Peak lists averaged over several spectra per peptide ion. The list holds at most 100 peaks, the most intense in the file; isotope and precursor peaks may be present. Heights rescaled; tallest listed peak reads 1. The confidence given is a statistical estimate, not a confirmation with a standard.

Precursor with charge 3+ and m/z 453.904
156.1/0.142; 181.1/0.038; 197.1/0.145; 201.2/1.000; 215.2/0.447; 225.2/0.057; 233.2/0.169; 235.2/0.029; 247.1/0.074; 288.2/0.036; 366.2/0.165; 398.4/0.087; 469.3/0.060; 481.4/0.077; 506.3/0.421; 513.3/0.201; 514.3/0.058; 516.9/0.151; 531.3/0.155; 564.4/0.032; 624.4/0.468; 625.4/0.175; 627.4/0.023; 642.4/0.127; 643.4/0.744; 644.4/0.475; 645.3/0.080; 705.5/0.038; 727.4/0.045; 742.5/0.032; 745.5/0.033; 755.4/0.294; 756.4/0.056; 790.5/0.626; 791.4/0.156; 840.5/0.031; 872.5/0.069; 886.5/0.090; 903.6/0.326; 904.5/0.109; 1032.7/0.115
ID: EVVELFHDMLK (0.98)
Calculated monoisotopic mass: 1358.6904 Da
Peak assignments: [(506.3, "y4"), (643.4, "y5"), (215.2, "y5³⁺"), (790.5, "y6"), (903.6, "y7"), (1032.7, "y8"), (516.9, "y8²⁺"), (886.5, "y7-NH3"), (201.2, "a2"), (791.4, "y6 M+1"), (904.5, "y7 M+1")]

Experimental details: The sample is from Zea mays. The peptide ions were fragmented by HCD. Expect fragment mass errors of up to 0.5 m/z.